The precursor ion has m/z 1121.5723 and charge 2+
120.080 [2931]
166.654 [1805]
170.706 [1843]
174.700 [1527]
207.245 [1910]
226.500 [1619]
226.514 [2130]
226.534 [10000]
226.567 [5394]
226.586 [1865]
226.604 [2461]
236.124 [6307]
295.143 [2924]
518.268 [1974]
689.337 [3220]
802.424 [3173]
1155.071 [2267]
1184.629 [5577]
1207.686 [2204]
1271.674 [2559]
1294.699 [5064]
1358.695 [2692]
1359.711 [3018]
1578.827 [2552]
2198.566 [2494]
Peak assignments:
imm(F)	120.080
b2	295.143
y4	518.268
y6	689.337
y7	802.424
y11	1184.629
y12	1271.674
y13-64	1294.699
y13	1358.695
Top hit: FFASFGNLSSPTAILGNPM[+15.9949]VR
Confidence in the match: fairly high, 90%
Theoretical neutral mass: 2241.1252 Da
Precursor error: +2.1 ppm
Explained intensity: 38%
Bond coverage: 7 of 20
Residues the ladder does not order: A3-L8, P11-I14, G16-N17, P18-R21

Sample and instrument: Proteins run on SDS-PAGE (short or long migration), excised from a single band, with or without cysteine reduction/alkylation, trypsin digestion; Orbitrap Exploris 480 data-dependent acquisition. The sample: material: tomb wall material. Proteolysis was carried out with trypsin. For these measurements the instrument was Orbitrap Exploris 480 and fragmentation was done by HCD.